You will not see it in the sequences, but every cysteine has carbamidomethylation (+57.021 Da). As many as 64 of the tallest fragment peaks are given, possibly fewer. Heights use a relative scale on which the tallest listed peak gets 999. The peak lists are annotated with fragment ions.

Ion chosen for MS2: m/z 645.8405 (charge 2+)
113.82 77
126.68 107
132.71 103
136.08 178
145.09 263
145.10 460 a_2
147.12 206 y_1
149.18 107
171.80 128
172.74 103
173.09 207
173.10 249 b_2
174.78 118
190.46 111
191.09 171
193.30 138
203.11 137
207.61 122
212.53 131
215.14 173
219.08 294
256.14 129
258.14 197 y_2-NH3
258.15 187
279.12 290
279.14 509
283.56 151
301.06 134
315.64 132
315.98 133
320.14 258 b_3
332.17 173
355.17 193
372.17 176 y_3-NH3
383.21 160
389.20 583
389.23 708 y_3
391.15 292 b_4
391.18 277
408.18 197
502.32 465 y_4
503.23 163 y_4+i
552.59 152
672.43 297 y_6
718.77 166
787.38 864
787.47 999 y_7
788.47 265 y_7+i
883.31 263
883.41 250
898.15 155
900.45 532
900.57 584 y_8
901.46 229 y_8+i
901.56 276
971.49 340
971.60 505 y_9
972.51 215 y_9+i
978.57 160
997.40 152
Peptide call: TAM[Oxidation]AIDAVINQK (high, 99%)
Molecular formula: C54H95N15O19S
Calculated monoisotopic mass: 1289.6649 Da
Mass error: +1.2 ppm
Cleavages seen: 8 of 11
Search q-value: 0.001
Measured neutral mass: 1289.666 Da
Residues the ladder does not order: T1-A2, A7-V8, N10-Q11

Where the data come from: Proteolytic enzyme: trypsin. Acquired on Orbitrap Fusion Lumos. MS2 resolution: low (0.5 m/z tolerance).